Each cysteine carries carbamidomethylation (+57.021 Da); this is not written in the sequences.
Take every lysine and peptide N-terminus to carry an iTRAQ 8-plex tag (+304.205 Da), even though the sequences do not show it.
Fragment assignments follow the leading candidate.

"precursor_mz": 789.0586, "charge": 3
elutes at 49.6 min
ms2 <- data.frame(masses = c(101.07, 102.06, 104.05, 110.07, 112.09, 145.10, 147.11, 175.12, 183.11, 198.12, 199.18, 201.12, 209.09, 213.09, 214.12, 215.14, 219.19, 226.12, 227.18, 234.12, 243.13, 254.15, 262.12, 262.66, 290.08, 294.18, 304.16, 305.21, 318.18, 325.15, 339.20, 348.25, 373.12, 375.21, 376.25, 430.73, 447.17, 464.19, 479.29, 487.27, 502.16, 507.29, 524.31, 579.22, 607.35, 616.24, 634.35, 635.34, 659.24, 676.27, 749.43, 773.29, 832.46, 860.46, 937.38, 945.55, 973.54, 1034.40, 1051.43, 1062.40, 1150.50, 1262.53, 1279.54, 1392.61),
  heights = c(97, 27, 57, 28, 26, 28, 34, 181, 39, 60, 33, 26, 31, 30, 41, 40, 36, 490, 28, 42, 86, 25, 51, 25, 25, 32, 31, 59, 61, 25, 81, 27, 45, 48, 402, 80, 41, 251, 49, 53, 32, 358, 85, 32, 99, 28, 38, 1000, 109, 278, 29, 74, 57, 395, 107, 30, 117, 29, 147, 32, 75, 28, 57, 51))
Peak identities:
y1: 175.12
y2: 304.16
y3: 464.19
y4: 579.22
y5: 676.27
y7: 937.38
y8: 1051.43
y9: 1150.50
y10: 1279.54
y11: 1392.61
b1: 376.25
b2: 507.29
b3: 635.34
b5: 860.46
b6: 973.54
y3-NH3: 447.17
y5-NH3: 659.24
y6-NH3: 773.29
y8-NH3: 1034.40
y10-NH3: 1262.53
a1: 348.25
a2: 479.29
a3: 607.35
a5: 832.46
a6: 945.55
int(QP-CO): 198.12
int(IL-CO): 199.18
int(PD): 213.09
int(VN): 214.12
int(LE-CO): 215.14
int(QP): 226.12
int(IL): 227.18
int(NF-CO): 234.12
int(LE): 243.13
int(NF): 262.12
int(CE): 290.08
int(PQI): 339.20
int(PDC): 373.12
int(PDCE): 502.16
Imm-Q: 101.07
Imm-E: 102.06
Imm-M: 104.05
Imm-R-NH3: 112.09
whole tag: 305.21
Match: AMQPQILEVNFNPDCER
Confidence: almost certain
Runners-up: n/a
Calculated monoisotopic mass: 2364.1509 Da | Precursor mass error: +1.3 ppm | Backbone bonds with an ion: 14 of 16 | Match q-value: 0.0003 | Precursor neutral mass: 2364.154 Da

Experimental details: Sample origin: Capra hircus. Sample conditions: strain: Anhui white goat; material: ovary; itraq mix: prepubertal and pubertal ovaries. Digestion enzyme: trypsin. The spectra were recorded on Q Exactive HF.